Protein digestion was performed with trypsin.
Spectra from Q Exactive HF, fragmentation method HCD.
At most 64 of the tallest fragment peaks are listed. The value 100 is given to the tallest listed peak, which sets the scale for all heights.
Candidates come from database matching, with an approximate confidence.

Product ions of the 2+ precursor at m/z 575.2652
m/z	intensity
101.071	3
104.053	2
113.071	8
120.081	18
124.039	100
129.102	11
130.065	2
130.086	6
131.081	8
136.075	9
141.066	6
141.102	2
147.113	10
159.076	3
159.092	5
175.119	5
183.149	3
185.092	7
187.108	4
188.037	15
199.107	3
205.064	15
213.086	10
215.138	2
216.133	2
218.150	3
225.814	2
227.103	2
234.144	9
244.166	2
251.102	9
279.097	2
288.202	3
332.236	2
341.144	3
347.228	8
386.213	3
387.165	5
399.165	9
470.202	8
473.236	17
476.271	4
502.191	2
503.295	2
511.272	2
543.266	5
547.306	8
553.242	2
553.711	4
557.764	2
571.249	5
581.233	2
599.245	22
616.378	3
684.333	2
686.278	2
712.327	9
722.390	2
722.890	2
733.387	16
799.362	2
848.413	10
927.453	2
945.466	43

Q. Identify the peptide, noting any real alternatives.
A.
1. GM(ox)PDWAEISK	99%

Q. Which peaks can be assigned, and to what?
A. 104.053 -> immonium M; 129.102 -> y1-H2O; 130.086 -> y1-NH3; 141.066 -> b2-CH4SO; 147.113 -> y1; 159.092 -> immonium W; 205.064 -> b2; 216.133 -> y2-H2O; 234.144 -> y2; 347.228 -> y3; 387.165 -> int. WAE; 399.165 -> int. PDW; 470.202 -> int. PDWA; 473.236 -> y8²⁺; 476.271 -> y4; 502.191 -> int. DWAE; 543.266 -> precursor-CH4SO²⁺; 547.306 -> y5; 599.245 -> int. PDWAE; 712.327 -> int. PDWAEI; 733.387 -> y6; 848.413 -> y7; 927.453 -> y8-H2O; 945.466 -> y8

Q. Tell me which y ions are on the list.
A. y1, y2, y3, y4, y5, y6, y7 and y8.

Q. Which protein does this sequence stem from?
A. Protein LOW PSII ACCUMULATION 1, chloroplastic (LPA1, Q9SRY4, Arabidopsis thaliana), residues 430 to 439; number of other genes with the same peptide: 2.

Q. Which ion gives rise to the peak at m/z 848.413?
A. m/z: 848.413 | Ion: y7 | Description: the last 7 residues (DWAEISK), charge 1+

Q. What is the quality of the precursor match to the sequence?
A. The error is -1.2 ppm relative to the theoretical m/z of 575.2659.